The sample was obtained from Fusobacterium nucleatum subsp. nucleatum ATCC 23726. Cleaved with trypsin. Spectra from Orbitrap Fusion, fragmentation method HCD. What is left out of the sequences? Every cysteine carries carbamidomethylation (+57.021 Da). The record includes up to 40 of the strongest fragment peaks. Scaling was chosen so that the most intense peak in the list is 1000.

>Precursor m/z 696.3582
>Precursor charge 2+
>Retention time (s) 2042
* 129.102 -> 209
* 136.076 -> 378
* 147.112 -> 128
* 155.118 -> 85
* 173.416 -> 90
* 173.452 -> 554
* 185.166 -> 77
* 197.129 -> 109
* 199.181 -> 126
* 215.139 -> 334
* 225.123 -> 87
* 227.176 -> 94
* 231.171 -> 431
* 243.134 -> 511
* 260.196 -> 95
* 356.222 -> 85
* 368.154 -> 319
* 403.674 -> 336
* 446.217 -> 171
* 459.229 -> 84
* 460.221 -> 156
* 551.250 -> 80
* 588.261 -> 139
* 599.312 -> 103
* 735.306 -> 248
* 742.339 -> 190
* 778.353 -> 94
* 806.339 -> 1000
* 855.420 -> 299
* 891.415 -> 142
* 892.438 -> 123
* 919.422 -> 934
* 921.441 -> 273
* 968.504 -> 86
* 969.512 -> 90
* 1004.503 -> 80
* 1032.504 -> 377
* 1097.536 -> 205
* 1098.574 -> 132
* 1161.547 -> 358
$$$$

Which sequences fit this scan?
* KGDSAEM[Oxidation]AIIELV (secure)

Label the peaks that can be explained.
internal II-CO at 199.181, internal IE-CO at 215.139, internal IE-H2O at 225.123, internal II at 227.176, y2 at 231.171, internal IE at 243.134, internal IIE at 356.222, b7++ at 368.154, b8++ at 403.674, b5 at 459.229, b9++ at 460.221, b6 at 588.261, b7 at 735.306, b8-CH4SO at 742.339, b8 at 806.339, b9-CH4SO at 855.420, b9 at 919.422, b10-CH4SO at 968.504, b10-CH4SO isotope at 969.512, b10 at 1032.504, b11 at 1161.547

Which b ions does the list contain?
b5, b6, b7, b8, b9, b10 and b11.

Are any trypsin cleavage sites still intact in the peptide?
The number of missed sites is 1: after K1.